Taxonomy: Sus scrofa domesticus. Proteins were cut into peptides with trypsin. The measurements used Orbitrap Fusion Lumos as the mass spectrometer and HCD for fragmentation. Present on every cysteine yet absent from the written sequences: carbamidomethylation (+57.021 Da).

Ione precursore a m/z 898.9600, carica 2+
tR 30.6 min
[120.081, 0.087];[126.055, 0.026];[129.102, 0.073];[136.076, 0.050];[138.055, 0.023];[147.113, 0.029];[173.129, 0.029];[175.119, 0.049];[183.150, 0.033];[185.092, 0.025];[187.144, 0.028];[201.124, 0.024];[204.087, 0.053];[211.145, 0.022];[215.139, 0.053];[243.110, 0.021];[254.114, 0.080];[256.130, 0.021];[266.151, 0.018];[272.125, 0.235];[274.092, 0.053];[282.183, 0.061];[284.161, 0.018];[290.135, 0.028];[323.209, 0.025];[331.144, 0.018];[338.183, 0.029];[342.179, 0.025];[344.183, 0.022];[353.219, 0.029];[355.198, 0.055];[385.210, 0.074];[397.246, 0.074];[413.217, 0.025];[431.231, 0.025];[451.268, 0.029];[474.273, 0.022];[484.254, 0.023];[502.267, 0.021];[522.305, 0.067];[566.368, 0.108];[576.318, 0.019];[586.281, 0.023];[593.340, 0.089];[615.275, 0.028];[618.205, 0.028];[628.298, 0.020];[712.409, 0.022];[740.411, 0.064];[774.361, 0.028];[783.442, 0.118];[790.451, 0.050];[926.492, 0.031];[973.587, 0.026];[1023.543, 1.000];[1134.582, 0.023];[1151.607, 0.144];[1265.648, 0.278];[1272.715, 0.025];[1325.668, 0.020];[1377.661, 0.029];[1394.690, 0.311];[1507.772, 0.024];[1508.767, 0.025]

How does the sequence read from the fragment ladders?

The precursor at m/z 898.9600, charge 2+, has a neutral mass of 1795.905 Da.

The y series goes from the C-terminus, and its starting value is water plus a proton (19.018):
y1 175.119: +156.101 = R
y2 338.183: +163.064 = Y
y3 451.268: +113.085 = L/I
y4 522.305: +71.037 = A
y5 593.340: +71.035 = A
y6 740.411: +147.071 = F
y7 926.492: +186.081 = W
y8 1023.543: +97.051 = P
y9 1151.607: +128.064 = Q
y10 1265.648: +114.041 = N
y11 1394.690: +129.042 = E
y12 1507.772: +113.082 = L/I
Intact peptide (MH+) less the final y ion: 289.14 = a gap that this step does not resolve

b ladder, read from the N-terminal end, beginning with a proton (1.007):
b(n) 290.135: +289.128 = a gap that this step does not resolve
b(n) 774.361: +484.226 = a gap that this step does not resolve

So far the sequence reads {289.128}LENQPWFAALYR, with masses in place of the unread parts. L stands for leucine or isoleucine, which have the same mass.

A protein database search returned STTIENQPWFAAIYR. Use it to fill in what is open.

289.128 = STT (calculated 289.127)
Whole peptide: calculated 1795.889 Da, measured 1795.905.

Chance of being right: 99%
Assignments: 175.119 is y1, 338.183 is y2, 451.268 is y3, 522.305 is y4, 593.340 is y5, 740.411 is y6, 926.492 is y7, 1023.543 is y8, 1151.607 is y9, 1265.648 is y10, 1394.690 is y11, 1507.772 is y12, 290.135 is b3, 774.361 is b7, 576.318 is y5-NH3, 1134.582 is y9-NH3, 1377.661 is y11-NH3, 272.125 is b3-H2O, 385.210 is b4-H2O, 628.298 is b6-H2O, 187.144 is internal TI-CO, 215.139 is internal TI, 243.110 is internal NQ, 344.183 is internal TIE, 120.081 is imm(F), 136.076 is imm(Y), 1508.767 is y12 13C